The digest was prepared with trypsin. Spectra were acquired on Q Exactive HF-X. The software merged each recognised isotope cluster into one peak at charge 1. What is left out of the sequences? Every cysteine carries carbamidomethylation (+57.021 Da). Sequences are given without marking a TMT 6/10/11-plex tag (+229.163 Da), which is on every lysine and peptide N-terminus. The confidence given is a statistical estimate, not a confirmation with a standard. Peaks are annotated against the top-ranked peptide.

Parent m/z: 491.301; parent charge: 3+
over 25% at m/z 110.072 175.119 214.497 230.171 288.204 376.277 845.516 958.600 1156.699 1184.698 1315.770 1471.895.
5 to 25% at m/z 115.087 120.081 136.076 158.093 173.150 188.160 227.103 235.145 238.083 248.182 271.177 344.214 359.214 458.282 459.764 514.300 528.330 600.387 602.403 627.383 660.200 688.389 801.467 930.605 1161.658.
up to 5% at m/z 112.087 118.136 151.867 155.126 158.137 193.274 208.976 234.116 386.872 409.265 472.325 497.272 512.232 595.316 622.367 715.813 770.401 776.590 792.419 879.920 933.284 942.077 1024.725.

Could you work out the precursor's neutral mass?
1470.881 Da, the result of (m/z minus 1.00728) times 3.

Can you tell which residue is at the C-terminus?
R (arginine).

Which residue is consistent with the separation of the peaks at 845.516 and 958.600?
Observed 113.084, residue mass 113.084, matched to leucine or isoleucine (L/I).

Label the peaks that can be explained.
175.119: y1 | 288.204: y2 | 514.300: y4 | 627.383: y5 | 359.214: b1 | 845.516: b3 | 958.600: b4 | 528.330: b5(2+) | 1184.698: b6 | 158.093: y1-NH3 | 271.177: y2-NH3 | 497.272: y4-NH3 | 930.605: a4 | 1156.699: a6 | 1471.895: p | 112.087: immonium R-NH3 | 230.171: intact tag

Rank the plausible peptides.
{"EKEIPELR": "99%"}

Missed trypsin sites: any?
Uncut after K2; total 1.

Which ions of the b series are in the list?
b1, b3, b4, b5 and b6.

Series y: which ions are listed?
y1, y2, y4 and y5.